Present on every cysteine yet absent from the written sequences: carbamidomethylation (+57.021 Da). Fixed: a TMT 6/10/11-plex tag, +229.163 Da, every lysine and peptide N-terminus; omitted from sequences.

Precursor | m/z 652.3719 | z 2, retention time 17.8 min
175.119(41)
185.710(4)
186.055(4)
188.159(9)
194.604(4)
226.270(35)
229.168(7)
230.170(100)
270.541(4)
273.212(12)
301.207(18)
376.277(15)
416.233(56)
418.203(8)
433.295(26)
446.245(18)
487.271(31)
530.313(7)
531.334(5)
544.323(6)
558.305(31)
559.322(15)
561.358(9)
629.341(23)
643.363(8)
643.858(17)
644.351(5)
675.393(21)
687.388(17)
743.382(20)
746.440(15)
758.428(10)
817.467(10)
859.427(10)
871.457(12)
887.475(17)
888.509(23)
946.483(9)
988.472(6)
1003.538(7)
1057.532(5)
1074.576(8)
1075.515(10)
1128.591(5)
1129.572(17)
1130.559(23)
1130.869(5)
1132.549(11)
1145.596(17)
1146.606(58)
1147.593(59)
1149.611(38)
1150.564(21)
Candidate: ADAAANQGK, confident
Modifications: only the fixed ones | Calculated monoisotopic mass: 1302.7298 Da | Matched intensity: 48% | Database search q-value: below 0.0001 | Source protein: Ribosome-binding protein 1 (RRBP1, Q9P2E9) | Position in protein: 590-598 | Organism: Homo sapiens | Precursor neutral mass: 1302.729 Da | Residues whose order the peaks leave open: none
Fragment annotation: 230.170 = intact tag; 416.233 = b2; 487.271 = b3; 558.305 = b4; 433.295 = y2; 888.509 = y7; 629.341 = b5; 675.393 = y4; 743.382 = b6; 301.207 = b1; 643.858 = p-NH3++; 746.440 = y5; 376.277 = y1; 273.212 = a1; 871.457 = b7; 817.467 = y6; 561.358 = y3; 643.363 = p-H2O++; 1003.538 = y8; 530.313 = a4; 544.323 = y3-NH3

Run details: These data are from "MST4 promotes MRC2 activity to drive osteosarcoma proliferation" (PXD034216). The analysed material came from Homo sapiens. Recorded for this sample: strain: SaOS-2; material: osteosarcoma cells; tmt mix: MST4 overexpression and empty vector control, three replicates each. Proteins were subjected to digestion with trypsin. MS instrument: Orbitrap Fusion | fragmentation: HCD.